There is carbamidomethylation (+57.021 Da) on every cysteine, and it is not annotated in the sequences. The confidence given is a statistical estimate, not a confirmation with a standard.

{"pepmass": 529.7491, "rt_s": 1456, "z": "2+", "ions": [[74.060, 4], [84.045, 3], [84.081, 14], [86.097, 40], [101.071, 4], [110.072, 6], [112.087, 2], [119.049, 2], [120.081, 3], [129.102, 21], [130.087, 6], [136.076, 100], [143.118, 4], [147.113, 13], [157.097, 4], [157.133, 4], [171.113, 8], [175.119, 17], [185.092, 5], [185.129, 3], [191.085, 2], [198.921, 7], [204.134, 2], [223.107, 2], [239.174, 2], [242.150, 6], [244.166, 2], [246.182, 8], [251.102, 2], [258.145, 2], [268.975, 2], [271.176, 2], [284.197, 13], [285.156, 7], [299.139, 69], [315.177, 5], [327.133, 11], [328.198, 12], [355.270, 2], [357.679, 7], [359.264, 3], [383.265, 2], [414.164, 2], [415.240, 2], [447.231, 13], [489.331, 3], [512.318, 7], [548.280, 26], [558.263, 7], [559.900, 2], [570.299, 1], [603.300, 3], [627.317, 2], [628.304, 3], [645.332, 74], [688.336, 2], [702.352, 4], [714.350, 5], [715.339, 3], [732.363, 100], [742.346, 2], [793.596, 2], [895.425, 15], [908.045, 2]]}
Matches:
  YYSPTGNTR (99%)
Elemental formula: C46H67N13O16
Precursor neutral mass: 1057.484 Da
Stretches of unproven order: G6-T8
Peak identities:
732.363  y7
136.076  imm. Y
645.332  y6
299.139  a2
548.280  y5
175.119  y1
895.425  y8
447.231  y4
327.133  b2
357.679  y7-H2O++
714.350  y7-H2O
185.092  int. SP
74.060  imm. T
157.097  int. SP-CO
715.339  y7-NH3
628.304  y6-NH3
627.317  y6-H2O
112.087  imm. R-NH3
251.102  int. YS
223.107  int. YS-CO
414.164  b3

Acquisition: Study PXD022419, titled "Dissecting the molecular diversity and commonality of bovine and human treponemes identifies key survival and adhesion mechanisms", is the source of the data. Sample conditions: organism: Treponema phagedenis; material: cell pellet. The proteins were cleaved with trypsin. Instrument = Q Exactive.